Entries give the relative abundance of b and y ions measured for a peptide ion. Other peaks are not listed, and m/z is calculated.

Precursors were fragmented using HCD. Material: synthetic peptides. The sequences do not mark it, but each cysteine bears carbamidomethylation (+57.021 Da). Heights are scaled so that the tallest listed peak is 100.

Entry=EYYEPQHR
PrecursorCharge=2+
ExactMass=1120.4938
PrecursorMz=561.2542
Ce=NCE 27
   mass/charge      Rel. Int.     assignment
        175.12            6.0             y1
        269.15           12.0         y4(2+)
        293.11           36.0             b2
        312.18            6.0             y2
        333.67            2.0         y5(2+)
        415.20           18.0         y6(2+)
        440.24            3.0             y3
        456.18            7.0             b3
        496.73            9.0         y7(2+)
        537.29          100.0             y4
        585.22            3.0             b4
        666.33           23.0             y5
        829.40           36.0             y6
//

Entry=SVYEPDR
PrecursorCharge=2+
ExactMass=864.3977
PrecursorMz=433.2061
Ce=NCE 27
   mass/charge      Rel. Int.     assignment
        175.12           11.0             y1
        187.11           20.0             b2
        340.16            2.0         y5(2+)
        350.17            2.0             b3
        387.20           42.0             y3
        516.24           15.0             y4
        679.30          100.0             y5
//

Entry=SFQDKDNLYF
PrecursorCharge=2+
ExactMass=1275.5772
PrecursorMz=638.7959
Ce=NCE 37
   mass/charge      Rel. Int.     assignment
        166.09          100.0             y1
        235.11           32.0             b2
        329.15           49.0             y2
        363.17           12.0             b3
        418.18            7.0         b7(2+)
        478.19           13.0             b4
        606.29            7.0             b5
        721.32           36.0             b6
        799.40            7.0             y6
        835.36           74.0             b7
        948.44           43.0             b8
       1042.48            7.0             y8
//

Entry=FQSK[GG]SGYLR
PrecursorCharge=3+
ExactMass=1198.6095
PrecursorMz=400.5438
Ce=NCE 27
   mass/charge      Rel. Int.     assignment
        175.12           15.0             y1
        226.14            1.0         y3(2+)
        254.65            1.0         y4(2+)
        276.13           27.0             b2
        288.20           22.0             y2
        298.16            2.0         y5(2+)
        303.16            2.0         b4(2+)
        346.67            1.0         b5(2+)
        363.17            5.0             b3
        419.23            5.0         y6(2+)
        451.27           20.0             y3
        462.75           15.0         y7(2+)
        508.29           52.0             y4
        595.32          100.0             y5
        837.46            2.0             y6
//

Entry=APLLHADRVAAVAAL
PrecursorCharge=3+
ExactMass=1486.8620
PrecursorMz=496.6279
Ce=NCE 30
   mass/charge      Rel. Int.     assignment
        132.10           57.0             y1
        169.10            5.0             b2
        203.14           22.0             y2
        274.18            1.0             y3
        282.18           10.0             b3
        395.27            6.0             b4
        437.75            3.0         b8(2+)
        487.28            8.0         b9(2+)
        522.80           35.0        b10(2+)
        532.32            4.0             b5
        558.32          100.0        b11(2+)
        603.36            2.0             b6
        607.85           74.0        b12(2+)
        643.37           57.0        b13(2+)
        678.89           10.0        b14(2+)
       1044.59            1.0            b10
       1115.63            6.0            b11
       1214.70            1.0            b12
//

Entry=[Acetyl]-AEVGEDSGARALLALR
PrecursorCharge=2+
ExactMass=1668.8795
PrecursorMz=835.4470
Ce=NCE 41
   mass/charge      Rel. Int.     assignment
        175.12           94.0             y1
        243.10           67.0             b2
        288.20           10.0             y2
        342.17           22.0             b3
        359.24           15.0             y3
        399.19           10.0             b4
        442.30            1.0         y8(2+)
        470.81            6.0         y9(2+)
        472.32           13.0             y4
        514.32          100.0        y10(2+)
        528.23            3.0             b5
        543.25            2.0        b11(2+)
        571.84           13.0        y11(2+)
        585.41           14.0             y5
        636.36            4.0        y12(2+)
        656.45           25.0             y6
        664.87            4.0        y13(2+)
        714.40           18.0        y14(2+)
        778.92            2.0        y15(2+)
       1014.45            4.0            b10
       1085.49            5.0            b11
       1198.57            6.0            b12
       1382.69            7.0            b14
       1495.78            3.0            b15
//

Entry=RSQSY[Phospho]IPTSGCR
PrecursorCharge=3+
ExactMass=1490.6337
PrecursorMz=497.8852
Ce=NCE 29
   mass/charge      Rel. Int.     assignment
        175.12            2.0             y1
        244.14            3.0             b2
        339.16           47.0         y6(2+)
        351.63            4.0         b5(2+)
        372.20           18.0             b3
        392.17            7.0             y3
        459.23           12.0             b4
        479.20           37.0             y4
        580.25           30.0             y5
        677.30          100.0             y6
        702.26           76.0             b5
        790.39            2.0             y7
        815.34           56.0             b6
//

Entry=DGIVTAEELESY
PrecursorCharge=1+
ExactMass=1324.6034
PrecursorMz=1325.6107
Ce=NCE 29
   mass/charge      Rel. Int.     assignment
        182.08            4.0             y1
        269.11            8.0             y2
        286.14           61.0             b3
        385.21           39.0             b4
        398.16            4.0             y3
        486.26           34.0             b5
        557.29           34.0             b6
        686.34           59.0             b7
        815.38          100.0             b8
        928.46           36.0             b9
       1057.50           12.0            b10
       1144.54            4.0            b11
//